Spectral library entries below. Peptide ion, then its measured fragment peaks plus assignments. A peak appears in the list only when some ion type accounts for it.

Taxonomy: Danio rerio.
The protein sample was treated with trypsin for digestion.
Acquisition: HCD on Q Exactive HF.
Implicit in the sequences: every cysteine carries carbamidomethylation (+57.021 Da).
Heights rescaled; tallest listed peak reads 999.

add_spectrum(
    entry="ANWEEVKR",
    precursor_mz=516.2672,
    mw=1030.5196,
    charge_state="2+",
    peakList=[(158.093,89,"a2"),(159.092,822,"immonium W"),(169.062,203,"b2-NH3"),(175.119,445,"y1"),(186.088,321,"b2"),(303.214,111,"y2"),(355.139,60,"b3-NH3"),(372.164,96,"b3"),(402.281,186,"y3"),(415.218,261,"y6-NH3++"),(423.726,433,"y6++"),(445.171,60,"int. WEE"),(480.749,348,"y7++"),(501.209,75,"b4"),(507.753,316,"p-NH3++"),(513.316,62,"y4-H2O"),(531.325,497,"y4"),(642.356,94,"y5-H2O"),(643.346,69,"y5-NH3"),(660.369,979,"y5"),(829.422,95,"y6-NH3"),(846.449,999,"y6")]
)
P(correct): 0.99

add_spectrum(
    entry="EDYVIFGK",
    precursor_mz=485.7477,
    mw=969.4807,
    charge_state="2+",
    peakList=[(147.113,206,"y1"),(186.125,126,"y2-H2O"),(204.134,477,"y2"),(227.067,177,"b2-H2O"),(245.078,153,"b2"),(351.202,999,"y3"),(390.129,221,"b3-H2O"),(464.285,709,"y4"),(563.357,238,"y5"),(726.426,194,"y6")]
)
P(correct): 0.99

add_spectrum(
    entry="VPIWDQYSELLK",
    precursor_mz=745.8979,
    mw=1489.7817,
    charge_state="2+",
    peakList=[(147.113,230,"y1"),(159.092,480,"immonium W"),(169.134,252,"a2"),(183.150,343,"int. PI-CO"),(197.129,575,"b2"),(211.145,305,"int. PI"),(260.196,87,"y2"),(310.214,85,"b3"),(373.281,89,"y3"),(496.290,73,"b4"),(589.352,124,"y5"),(696.361,689,"y11++"),(752.412,142,"y6"),(880.473,247,"y7"),(995.504,396,"y8"),(1181.587,999,"y9"),(1294.670,414,"y10")]
)
P(correct): 0.99

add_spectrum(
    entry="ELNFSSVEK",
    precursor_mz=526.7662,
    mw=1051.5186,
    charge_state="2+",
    peakList=[(147.112,313,"y1"),(215.139,963,"a2"),(225.123,354,"b2-H2O"),(243.132,187,"b2"),(258.144,292,"y2-H2O"),(276.156,281,"y2"),(339.165,677,"b3-H2O"),(375.224,186,"y3"),(462.253,337,"y4"),(549.286,999,"y5"),(696.354,718,"y6"),(793.367,169,"y7-NH3"),(810.399,685,"y7")]
)
P(correct): 0.99